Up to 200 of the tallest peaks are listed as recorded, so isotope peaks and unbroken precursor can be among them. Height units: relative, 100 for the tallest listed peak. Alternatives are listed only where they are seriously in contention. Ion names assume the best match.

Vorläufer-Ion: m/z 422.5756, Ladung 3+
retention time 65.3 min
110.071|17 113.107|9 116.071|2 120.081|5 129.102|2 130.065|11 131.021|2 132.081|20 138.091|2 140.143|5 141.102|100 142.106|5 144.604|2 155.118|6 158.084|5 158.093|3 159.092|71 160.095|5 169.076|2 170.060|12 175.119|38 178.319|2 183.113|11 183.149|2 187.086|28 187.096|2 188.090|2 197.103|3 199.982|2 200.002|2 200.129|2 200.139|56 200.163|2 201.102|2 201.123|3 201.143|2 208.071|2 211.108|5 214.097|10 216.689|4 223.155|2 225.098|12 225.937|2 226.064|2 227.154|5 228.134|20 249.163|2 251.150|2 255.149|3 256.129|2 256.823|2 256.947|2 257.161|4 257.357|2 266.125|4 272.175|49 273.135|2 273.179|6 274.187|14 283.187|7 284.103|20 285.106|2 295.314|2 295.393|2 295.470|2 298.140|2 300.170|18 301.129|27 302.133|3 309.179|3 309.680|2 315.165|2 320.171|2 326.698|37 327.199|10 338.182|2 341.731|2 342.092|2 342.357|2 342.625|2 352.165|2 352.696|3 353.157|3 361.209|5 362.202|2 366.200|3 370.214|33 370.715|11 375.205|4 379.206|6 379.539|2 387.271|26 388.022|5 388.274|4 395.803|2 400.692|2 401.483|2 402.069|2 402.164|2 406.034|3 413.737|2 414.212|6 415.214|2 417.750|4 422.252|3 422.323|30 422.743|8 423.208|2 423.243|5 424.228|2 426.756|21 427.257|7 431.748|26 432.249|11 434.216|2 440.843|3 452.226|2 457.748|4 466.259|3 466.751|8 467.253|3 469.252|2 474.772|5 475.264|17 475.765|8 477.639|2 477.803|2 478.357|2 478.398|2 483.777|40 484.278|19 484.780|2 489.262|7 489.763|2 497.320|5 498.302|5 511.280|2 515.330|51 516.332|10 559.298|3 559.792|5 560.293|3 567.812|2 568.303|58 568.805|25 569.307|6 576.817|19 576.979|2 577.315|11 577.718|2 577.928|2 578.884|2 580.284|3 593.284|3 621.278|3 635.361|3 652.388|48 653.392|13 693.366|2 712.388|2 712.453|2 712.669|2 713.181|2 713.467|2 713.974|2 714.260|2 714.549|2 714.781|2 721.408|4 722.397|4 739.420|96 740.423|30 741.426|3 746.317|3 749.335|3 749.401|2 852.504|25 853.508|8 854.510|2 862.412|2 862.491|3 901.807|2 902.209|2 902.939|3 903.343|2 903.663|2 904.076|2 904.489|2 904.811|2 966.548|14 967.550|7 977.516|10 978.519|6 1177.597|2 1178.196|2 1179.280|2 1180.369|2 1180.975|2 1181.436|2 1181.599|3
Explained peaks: 110.071 is imm. H | 158.093 is y1-NH3 | 159.092 is imm. W | 160.095 is imm. W isotope | 175.119 is y1 | 183.113 is int LS-H2O | 197.103 is int SH-CO | 200.139 is int NL-CO | 201.123 is int LS | 225.098 is int SH | 228.134 is int NL | 257.161 is y2-NH3 | 266.125 is int HQ | 272.175 is a2 | 273.135 is int WN-CO | 273.179 is a2 isotope | 274.187 is y2 | 300.170 is b2 | 301.129 is int WN | 302.133 is int WN isotope | 315.165 is int NLS | 320.171 is int LSH-H2O | 326.698 is y5²⁺ | 327.199 is y5²⁺ isotope | 338.182 is int LSH | 353.157 is int SHQ | 361.209 is y6-H2O²⁺ | 370.214 is y6²⁺ | 370.715 is y6²⁺ isotope | 379.206 is int HQI | 387.271 is y3 | 388.274 is y3 isotope | 414.212 is b3 | 415.214 is b3 isotope | 417.750 is y7-H2O²⁺ | 426.756 is y7²⁺ | 427.257 is y7²⁺ isotope | 452.226 is int NLSH | 474.772 is y8-H2O²⁺ | 475.264 is y8-NH3²⁺ | 475.765 is y8-NH3²⁺ isotope | 483.777 is y8²⁺ | 484.278 is y8²⁺ isotope | 484.780 is y8²⁺ 2nd isotope | 497.320 is y4-H2O | 498.302 is y4-NH3 | 515.330 is y4 | 516.332 is y4 isotope | 567.812 is y9-H2O²⁺ | 568.303 is y9-NH3²⁺ | 568.805 is y9-NH3²⁺ isotope | 569.307 is y9-NH3²⁺ 2nd isotope | 576.817 is y9²⁺ | 577.315 is y9²⁺ isotope | 635.361 is y5-NH3 | 652.388 is y5 | 653.392 is y5 isotope | 721.408 is y6-H2O | 722.397 is y6-NH3 | 739.420 is y6 | 740.423 is y6 isotope | 741.426 is y6 2nd isotope | 852.504 is y7 | 853.508 is y7 isotope | 854.510 is y7 2nd isotope | 862.412 is b7-NH3 | 966.548 is y8 | 967.550 is y8 isotope
Possible identities:
1) LWNLSHQIVR, probability 99%
Mods: none
Chemical formula: C58H92N18O14
Monoisotopic mass: 1264.7040 Da
Precursor mass error: +0.7 ppm
Explained intensity: 64%
Backbone bonds with an ion: 9 of 9
Species: Phaffia rhodozyma
Precursor neutral mass: 1264.705 Da
Termini: one end was not made by the enzyme
Stretches of unproven order: none

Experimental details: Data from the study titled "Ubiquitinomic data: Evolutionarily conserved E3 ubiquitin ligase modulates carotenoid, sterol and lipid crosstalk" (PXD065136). Organism(s): Phaffia rhodozyma. Sample conditions: strain: CBS 6938; material: cells; time: 12 h culture; extract: K-ε-GG ubiquitin remnant peptide enrichment. The digestion used trypsin. For these measurements the instrument was Q Exactive HF-X and fragmentation was done by HCD.